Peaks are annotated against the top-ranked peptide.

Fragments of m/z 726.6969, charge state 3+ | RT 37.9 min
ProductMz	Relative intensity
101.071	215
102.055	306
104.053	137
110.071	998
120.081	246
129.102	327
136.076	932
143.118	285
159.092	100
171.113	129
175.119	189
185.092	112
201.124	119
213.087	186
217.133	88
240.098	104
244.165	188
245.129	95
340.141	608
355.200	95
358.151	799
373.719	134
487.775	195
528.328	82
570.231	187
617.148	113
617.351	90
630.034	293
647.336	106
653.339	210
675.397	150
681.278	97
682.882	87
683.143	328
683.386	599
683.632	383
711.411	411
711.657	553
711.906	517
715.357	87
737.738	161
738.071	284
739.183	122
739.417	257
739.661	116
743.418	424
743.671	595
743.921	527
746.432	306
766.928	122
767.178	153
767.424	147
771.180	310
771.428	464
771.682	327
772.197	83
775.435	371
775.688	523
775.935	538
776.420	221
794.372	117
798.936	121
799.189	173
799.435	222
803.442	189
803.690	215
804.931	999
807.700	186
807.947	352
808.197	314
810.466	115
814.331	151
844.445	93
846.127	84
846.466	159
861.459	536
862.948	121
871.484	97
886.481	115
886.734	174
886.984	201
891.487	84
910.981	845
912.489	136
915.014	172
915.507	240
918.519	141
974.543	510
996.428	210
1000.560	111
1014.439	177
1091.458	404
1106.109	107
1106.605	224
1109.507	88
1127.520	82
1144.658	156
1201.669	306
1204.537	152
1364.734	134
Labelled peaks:
ion	m/z
y14^2	804.931
imm(H)	110.071
imm(Y)	136.076
b3	358.151
b3-H2O	340.141
y7	861.459
y8	974.543
b10	1091.458
y1-H2O	129.102
y6	746.432
y11	1201.669
imm(F)	120.081
imm(Q)	101.071
y17^3	653.339
y8^2	487.775
y2	244.165
b5	570.231
y10	1144.658
b11	1204.537
y5	675.397
y6^2	373.719
y12	1364.734
y3-NH3	355.200
y4	528.328
First choice: GYHPDPFYGGILDAFRQPK
Confidence in the match: almost certain
Modifications: none
Formula: C103H144N26O27
Calculated mass: 2177.0694 Da
Error: -0.3 ppm
Backbone bonds with an ion: 13 of 18
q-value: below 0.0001
Protein: Glycoside hydrolase family 2 sugar binding (Amuc_0539, B2UP07)
Residues: 602-620
Neutral mass: 2177.069 Da
Residues whose order the peaks leave open: G1-Y2, P4-D5, P6-F7, R16-Q17, P18-K19

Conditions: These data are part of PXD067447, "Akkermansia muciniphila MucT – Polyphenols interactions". The sample was taken from Akkermansia muciniphila ATCC BAA-835. Sample conditions: strain: MucT (ATCC BAA-835); material: cells; medium: basal medium; treatment: vehicle control; time: 21 h. Digest: trypsin. MS instrument: Orbitrap Exploris 480 | fragmentation: HCD.